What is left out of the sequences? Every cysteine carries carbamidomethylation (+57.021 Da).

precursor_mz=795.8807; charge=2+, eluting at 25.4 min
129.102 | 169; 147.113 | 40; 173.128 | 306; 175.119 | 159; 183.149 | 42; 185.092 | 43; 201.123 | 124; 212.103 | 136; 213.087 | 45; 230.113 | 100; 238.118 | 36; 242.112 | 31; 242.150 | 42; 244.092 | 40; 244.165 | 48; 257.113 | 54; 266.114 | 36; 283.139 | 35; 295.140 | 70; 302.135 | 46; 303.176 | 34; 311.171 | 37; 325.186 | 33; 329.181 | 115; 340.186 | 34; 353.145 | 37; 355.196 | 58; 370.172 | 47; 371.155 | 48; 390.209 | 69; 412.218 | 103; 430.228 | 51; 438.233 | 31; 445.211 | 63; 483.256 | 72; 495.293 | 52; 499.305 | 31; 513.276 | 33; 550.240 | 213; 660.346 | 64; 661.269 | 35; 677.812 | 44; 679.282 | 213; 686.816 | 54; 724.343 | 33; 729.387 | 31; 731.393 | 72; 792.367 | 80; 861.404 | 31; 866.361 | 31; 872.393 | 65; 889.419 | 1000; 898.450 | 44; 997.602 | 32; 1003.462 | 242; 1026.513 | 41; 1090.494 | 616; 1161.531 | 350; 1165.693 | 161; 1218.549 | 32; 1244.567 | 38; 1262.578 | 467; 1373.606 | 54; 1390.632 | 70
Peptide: SLQTASNPIECSQR, very strong, 99%
Modified residues: only the fixed ones | Molecular formula: C63H107N21O25S | Precursor error: +0.0 ppm | From protein: Nuclear factor of activated T-cells, cytoplasmic 2 (NFATC2, Q13469) | Residues: 559-572 | Organism: Homo sapiens | Neutral mass: 1589.747 Da
Peak annotations: a2 at 173.128, y1 at 175.119, b2 at 201.123, int. NP at 212.103, int. QT at 230.113, int. LQ at 242.150, y2 at 303.176, b3-H2O at 311.171, int. NPI at 325.186, b3 at 329.181, int. PIE at 340.186, int. ASNP at 370.172, y3 at 390.209, b4-H2O at 412.218, b4 at 430.228, y7^2 at 445.211, b5-H2O at 483.256, y4 at 550.240, y5-H2O at 661.269, y5 at 679.282, y12-H2O^2 at 686.816, y6 at 792.367, y7-NH3 at 872.393, y7 at 889.419, y8 at 1003.462, y9 at 1090.494, y10 at 1161.531, y11-H2O at 1244.567, y11 at 1262.578, y12-NH3 at 1373.606, y12 at 1390.632

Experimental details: The specimen is from Homo sapiens. Experimental condition: clinical group: histologically normal; time: adult; material: natural killer cells; extract: basic reversed-phase peptide fractionation; method: basic reversed-phase fractionation, LTQ Orbitrap Elite; fraction: 22. Fragment ions were generated by HCD.